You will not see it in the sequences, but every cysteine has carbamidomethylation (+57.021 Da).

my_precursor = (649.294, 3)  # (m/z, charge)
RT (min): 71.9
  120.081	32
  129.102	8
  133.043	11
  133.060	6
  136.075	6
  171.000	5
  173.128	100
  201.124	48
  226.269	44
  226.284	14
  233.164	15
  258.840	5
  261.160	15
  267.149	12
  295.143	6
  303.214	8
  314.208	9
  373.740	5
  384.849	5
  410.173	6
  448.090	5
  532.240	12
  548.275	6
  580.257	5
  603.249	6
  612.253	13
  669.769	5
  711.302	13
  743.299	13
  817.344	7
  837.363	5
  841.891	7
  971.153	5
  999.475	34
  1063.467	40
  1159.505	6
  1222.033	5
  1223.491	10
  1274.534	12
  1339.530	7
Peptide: TVLFFDCPEEEM(ox)EKR, probability 99%
PTMs: oxidation on M12
Bonds covered: 8 of 14
Neutral mass: 1944.860 Da
Peaks accounted for: imm F (120.08), imm C(cam) (133.04), a2 (173.13), b2 (201.12), int. LF-CO (233.16), int. LF (261.16), int. FF-CO (267.15), int. FF (295.14), y2 (303.21), b3 (314.21), int. FFD (410.17), y8++ (532.24), y9-CH4SO++ (580.26), y9-H2O++ (603.25), y9++ (612.25), y10++ (669.77), y11-CH4SO++ (711.30), y11++ (743.30), y6 (837.36), y8-CH4SO (999.48), y8 (1063.47), y9-CH4SO (1159.51), y9 (1223.49), y10-CH4SO (1274.53)

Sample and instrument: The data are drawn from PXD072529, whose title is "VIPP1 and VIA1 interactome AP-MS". The study's record names Synechocystis sp. PCC 6803 and Chlamydomonas reinhardtii. Sample details: extract: co-immunoprecipitation eluate, in-gel trypsin digest. The enzyme used for digestion was trypsin. Peptide fragmentation: HCD.